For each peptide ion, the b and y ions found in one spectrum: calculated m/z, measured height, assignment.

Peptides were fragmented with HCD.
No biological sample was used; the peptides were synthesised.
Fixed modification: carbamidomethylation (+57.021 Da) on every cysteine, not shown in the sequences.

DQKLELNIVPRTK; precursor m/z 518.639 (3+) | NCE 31
147.113 40 y1
244.093 60 b2
251.161 60 y4(2+)
300.695 50 y5(2+)
357.237 10 y6(2+)
364.203 10 b6(2+)
372.188 10 b3
414.259 20 y7(2+)
421.224 100 b7(2+)
470.801 20 y8(2+)
477.766 40 b8(2+)
485.272 30 b4
501.314 999 y4
591.864 40 y10(2+)
600.383 250 y5
614.314 60 b5
655.911 90 y11(2+)
713.467 70 y6
727.398 50 b6
827.510 30 y7
841.441 130 b7
954.525 70 b8

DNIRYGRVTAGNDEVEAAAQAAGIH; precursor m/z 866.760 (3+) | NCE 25
156.077 999 y1
326.182 166 y3
716.850 250 b13(2+)
895.427 83 b16(2+)
966.464 83 b18(2+)
1066.012 83 b20(2+)
1101.530 83 b21(2+)
1137.049 166 b22(2+)
1165.560 250 b23(2+)
1166.580 83 y12
1222.102 500 b24(2+)

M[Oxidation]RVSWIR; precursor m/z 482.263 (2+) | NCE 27
175.119 999 y1
288.203 90 y2
304.144 80 b2
338.665 40 b5(2+)
403.212 40 b3
408.746 90 y6(2+)
561.314 240 y4
660.383 380 y5
676.324 420 b5
789.408 559 b6

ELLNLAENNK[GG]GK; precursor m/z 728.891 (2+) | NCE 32
147.113 30 y1
204.134 120 y2
243.134 539 b2
356.218 110 b3
446.272 160 y3
470.261 150 b4
494.265 30 y8(2+)
551.286 30 y9(2+)
560.315 140 y4
583.345 70 b5
607.828 30 y10(2+)
654.382 10 b6
674.358 280 y5
803.401 450 y6
874.438 999 y7
987.522 350 y8
1011.511 10 b9
1101.565 380 y9
1214.649 110 y10

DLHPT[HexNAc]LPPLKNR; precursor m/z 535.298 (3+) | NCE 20
229.118 20 b2
289.162 10 y2
362.727 170 y6(2+)
366.177 689 b3
417.257 20 y3
537.777 10 b8(2+)
571.332 10 y8(2+)
619.859 999 y9(2+)
627.394 60 y5
688.388 100 y10(2+)
724.446 100 y6
880.441 50 b6

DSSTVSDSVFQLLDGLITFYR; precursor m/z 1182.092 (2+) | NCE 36
175.119 440 y1
203.066 260 b2
290.098 80 b3
338.182 140 y2
485.251 160 y3
490.214 30 b5
586.298 360 y4
699.382 190 y5
812.466 30 y6
869.488 999 y7
984.515 260 y8
1097.599 260 y9
1210.683 260 y10
1338.742 150 y11
1485.810 330 y12
1671.911 90 y14
1873.969 110 y16

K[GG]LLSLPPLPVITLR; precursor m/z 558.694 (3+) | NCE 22
349.732 959 y6(2+)
356.229 10 b2
383.745 330 b6(2+)
389.251 30 y3
432.271 280 b7(2+)
454.800 10 y8(2+)
488.813 140 b8(2+)
502.335 90 y4
503.326 430 y9(2+)
537.340 30 b9(2+)
556.345 20 b4
586.874 10 b10(2+)
601.403 50 y5
669.429 460 b5
698.456 999 y6
766.482 70 b6
811.540 40 y7
863.535 30 b7
908.593 160 y8
976.619 350 b8

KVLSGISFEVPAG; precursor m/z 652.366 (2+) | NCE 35
147.076 20 y2
244.129 999 y3
341.255 20 b3
343.198 30 y4
428.287 10 b4
485.308 10 b5
598.392 60 b6
685.424 30 b7
832.493 30 b8
961.535 130 b9
1060.604 120 b10

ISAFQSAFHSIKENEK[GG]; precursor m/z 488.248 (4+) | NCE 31
131.081 719 y1(2+)
201.123 509 b2
261.156 350 y1
272.160 30 b3
390.198 90 y2
468.569 20 y11(3+)
504.241 60 y3
511.255 30 y12(3+)
549.781 190 y8(2+)
560.278 130 y13(3+)
595.304 70 b11(2+)
623.315 100 y9(2+)
633.284 30 y4
658.833 70 y10(2+)
702.349 999 y11(2+)
761.379 140 y5
766.379 500 y12(2+)
839.913 500 y13(2+)
845.415 30 b15(2+)
874.463 70 y6
875.431 60 y14(2+)
961.495 220 y7
1098.554 70 y8

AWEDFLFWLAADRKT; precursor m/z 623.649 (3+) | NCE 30
120.066 11 y1
202.634 32 y3(2+)
248.160 42 y2
258.124 999 b2
295.666 11 y5(2+)
331.185 63 y6(2+)
387.166 32 b3
387.727 53 y7(2+)
404.262 168 y3
480.767 63 y8(2+)
502.193 21 b4
519.289 84 y4
554.301 95 y9(2+)
590.326 210 y5
610.843 63 y10(2+)
661.363 463 y6
684.377 74 y11(2+)
741.891 147 y12(2+)
762.346 21 b6
774.447 305 y7
806.412 410 y13(2+)
899.452 32 y14(2+)
909.414 21 b7
960.526 273 y8
1107.595 179 y9
1220.679 32 y10